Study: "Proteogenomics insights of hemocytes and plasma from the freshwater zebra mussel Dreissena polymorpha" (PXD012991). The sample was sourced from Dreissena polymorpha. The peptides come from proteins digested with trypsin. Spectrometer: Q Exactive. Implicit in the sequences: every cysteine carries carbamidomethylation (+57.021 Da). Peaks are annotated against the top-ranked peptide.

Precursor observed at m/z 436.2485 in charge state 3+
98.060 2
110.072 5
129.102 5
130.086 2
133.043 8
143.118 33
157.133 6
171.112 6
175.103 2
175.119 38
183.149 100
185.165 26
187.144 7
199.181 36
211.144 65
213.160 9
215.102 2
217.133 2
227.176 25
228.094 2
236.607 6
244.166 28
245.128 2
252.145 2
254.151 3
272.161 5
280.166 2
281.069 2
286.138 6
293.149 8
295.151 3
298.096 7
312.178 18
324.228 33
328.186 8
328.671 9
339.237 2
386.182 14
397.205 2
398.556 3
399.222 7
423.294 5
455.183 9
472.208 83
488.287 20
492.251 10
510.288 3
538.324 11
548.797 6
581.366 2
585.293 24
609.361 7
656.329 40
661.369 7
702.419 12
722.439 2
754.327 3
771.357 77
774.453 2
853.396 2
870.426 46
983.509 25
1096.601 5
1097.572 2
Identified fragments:
110.072 → Imm-H
133.043 → Imm-C(cam)
175.119 → y1
183.149 → a2
185.165 → internal LV-CO
199.181 → internal LL-CO
211.144 → b2
213.160 → internal LV
215.102 → internal VD
227.176 → internal LL
228.094 → y3-NH3(2+)
236.607 → y3(2+)
286.138 → internal VDA
293.149 → y4(2+)
295.151 → y2-NH3
298.096 → internal CH
312.178 → y2
324.228 → b3
328.186 → internal LVD
328.671 → y5(2+)
386.182 → y6(2+)
398.556 → y10(3+)
399.222 → internal LVDA
423.294 → internal PLLV
455.183 → y3-NH3
472.208 → y3
538.324 → internal PLLVD
548.797 → y9(2+)
585.293 → y4
609.361 → internal PLLVDA
656.329 → y5
722.439 → b7
754.327 → y6-NH3
771.357 → y6
853.396 → y7-NH3
870.426 → y7
983.509 → y8
1096.601 → y9
Interpretation: LPLLVDAICHR
Assignment confidence: 99%
Not ruled out: none found
Mass error: +0.7 ppm | Share of listed intensity explained: 82% | Protein match: Uncharacterized protein (DPMN_124367, A0A9D4GVG5) | Residues: 297-307 | Organism: Dreissena polymorpha | Measured neutral mass: 1305.724 Da